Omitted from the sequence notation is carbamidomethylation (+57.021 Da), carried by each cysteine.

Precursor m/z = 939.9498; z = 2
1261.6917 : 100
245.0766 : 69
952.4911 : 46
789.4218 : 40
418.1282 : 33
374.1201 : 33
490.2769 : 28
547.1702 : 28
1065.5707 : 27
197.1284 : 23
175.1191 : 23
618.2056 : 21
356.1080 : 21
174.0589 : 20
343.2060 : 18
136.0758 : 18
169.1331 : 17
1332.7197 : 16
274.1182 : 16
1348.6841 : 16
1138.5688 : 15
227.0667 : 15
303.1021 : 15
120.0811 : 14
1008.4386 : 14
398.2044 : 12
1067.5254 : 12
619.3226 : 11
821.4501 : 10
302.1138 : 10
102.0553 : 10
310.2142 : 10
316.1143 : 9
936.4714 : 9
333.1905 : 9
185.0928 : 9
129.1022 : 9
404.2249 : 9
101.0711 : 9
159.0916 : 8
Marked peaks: 102.0553 (Imm-E), 120.0811 (Imm-F), 136.0758 (Imm-Y), 169.1331 (internal-PV-CO), 174.0589 (b(1)), 175.1191 (y(1)), 197.1284 (internal-PV), 227.0667 (internal-ED-H2O), 245.0766 (internal-ED), 303.1021 (b(2)), 310.2142 (internal-PVI), 316.1143 (internal-DEA), 343.2060 (y(3)), 356.1080 (internal-EDE-H2O), 374.1201 (internal-EDE), 418.1282 (b(3)), 490.2769 (y(4)), 547.1702 (b(4)), 618.2056 (b(5)), 619.3226 (y(5)), 789.4218 (y(7)), 952.4911 (y(8)), 1065.5707 (y(9)), 1261.6917 (y(11)), 1332.7197 (y(12))
Peptide call: (+42.01)-MEDEAPVIYGLEFPAR - secure
Molecular formula: C85H127N19O27S
Calculated mass: 1877.8870 Da
Precursor mass error: -1.0 ppm
Intensity explained: 80%
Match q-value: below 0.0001
Neutral mass: 1877.885 Da
Order taken from the database: P6-V7, G10-L11, P14-A15

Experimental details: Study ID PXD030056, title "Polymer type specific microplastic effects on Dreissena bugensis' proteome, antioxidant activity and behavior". Sampled organism(s): Dreissena rostriformis bugensis. The sample: material: digestive gland. The proteins were cleaved with trypsin. MS instrument: Q Exactive HF-X.